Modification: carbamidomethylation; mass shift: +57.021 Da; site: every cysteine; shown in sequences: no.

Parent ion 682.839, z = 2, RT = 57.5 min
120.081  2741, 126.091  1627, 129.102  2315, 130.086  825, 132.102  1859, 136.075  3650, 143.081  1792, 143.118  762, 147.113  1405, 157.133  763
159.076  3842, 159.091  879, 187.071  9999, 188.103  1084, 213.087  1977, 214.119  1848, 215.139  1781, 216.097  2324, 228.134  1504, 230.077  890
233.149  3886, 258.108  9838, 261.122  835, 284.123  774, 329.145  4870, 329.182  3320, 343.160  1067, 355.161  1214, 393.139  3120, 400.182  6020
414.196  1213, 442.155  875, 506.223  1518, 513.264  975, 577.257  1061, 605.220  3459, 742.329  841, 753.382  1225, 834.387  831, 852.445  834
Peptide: DAAAAINDYLNTL, 99%
Modifications: none; Calculated monoisotopic mass: 1363.6620 Da; Explained intensity: 73%; Bonds covered: 8 of 12; Protein: Glutamate synthase (NADPH), homotetrameric (gltA, E6MJA8); Protein positions: 449-461
Annotation: 132.102 [y1], 136.075 [Imm-Y], 143.081 [internal AA], 159.076 [a2], 187.071 [b2], 188.103 [internal NT-CO], 214.119 [internal AAA], 215.139 [y2-H2O], 216.097 [internal NT], 228.134 [internal IN], 230.077 [internal ND], 233.149 [y2], 258.108 [b3], 329.145 [b4], 329.182 [y3-H2O], 343.160 [internal IND], 393.139 [internal NDY], 400.182 [b5], 414.196 [internal AIND], 506.223 [internal INDY], 513.264 [b6], 742.329 [b8]

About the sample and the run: Organisms in this study: Anaerostipes caccae and Pseudoramibacter alactolyticus. Sample details: material: cells; time: mid-exponential phase. Proteolysis: trypsin. Which instrument and fragmentation? Q Exactive and HCD.